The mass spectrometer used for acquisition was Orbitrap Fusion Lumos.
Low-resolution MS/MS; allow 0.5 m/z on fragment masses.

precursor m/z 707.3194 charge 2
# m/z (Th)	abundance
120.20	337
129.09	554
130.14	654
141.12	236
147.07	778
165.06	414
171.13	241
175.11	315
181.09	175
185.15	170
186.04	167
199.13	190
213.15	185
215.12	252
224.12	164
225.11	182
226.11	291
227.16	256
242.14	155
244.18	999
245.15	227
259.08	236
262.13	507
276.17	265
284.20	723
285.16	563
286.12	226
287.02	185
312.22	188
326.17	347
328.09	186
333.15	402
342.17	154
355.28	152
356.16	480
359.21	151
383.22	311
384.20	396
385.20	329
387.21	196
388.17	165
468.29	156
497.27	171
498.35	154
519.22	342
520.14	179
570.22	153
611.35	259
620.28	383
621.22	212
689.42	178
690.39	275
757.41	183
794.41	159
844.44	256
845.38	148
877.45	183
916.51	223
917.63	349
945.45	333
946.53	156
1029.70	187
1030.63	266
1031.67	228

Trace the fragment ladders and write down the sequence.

The precursor ion (m/z 707.3194, charge 2+) has a neutral mass of 1412.624 Da.

For the y series, read from the C-terminus and start from water plus a proton (19.018):
y1 147.07: +128.05 = K/Q
y2 262.13: +115.06 = D
y3 333.15: +71.02 = A
y4 519.22: +186.07 = W
y5 620.28: +101.06 = T
y6 757.41: +137.13 = H
y7 844.44: +87.03 = S
y8 945.45: +101.01 = T
Step from the last y ion to MH+: 468.18 = residues not identified by this step

Series: b; read from: N-terminus; start: a proton (1.007):
b 356.16: +355.15 = residues not identified by this step
b 570.22: +214.06 = a gap that may be D + V, or L/I + T (this step gives no order)
b 794.41: +224.19 = a gap that may be H + S (this step gives no order)

Between the cleavages of b 356.16 and y 945.45, by the precursor mass: 113.03 = L/I

The steps fix [gap 355.15]LTSHTWAD(K/Q), where a mass stands for residues that they leave open. L stands for leucine or isoleucine, which have the same mass.

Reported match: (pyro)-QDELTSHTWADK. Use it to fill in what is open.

(pyro)-QDE weighs 355.102, for the gap of 355.15.
Peptide mass: 1412.621 Da (calculated).

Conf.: 0.99
Peak annotations: y1-18 129.09, y1 147.07, a2 199.13, y2 262.13, a3 328.09, y3 333.15, b3 356.16, y4 519.22, b5 570.22, y5 620.28, y6 757.41, b7 794.41, y7 844.44, y7 isotope 845.38, b8-18 877.45, y8 945.45, y8 isotope 946.53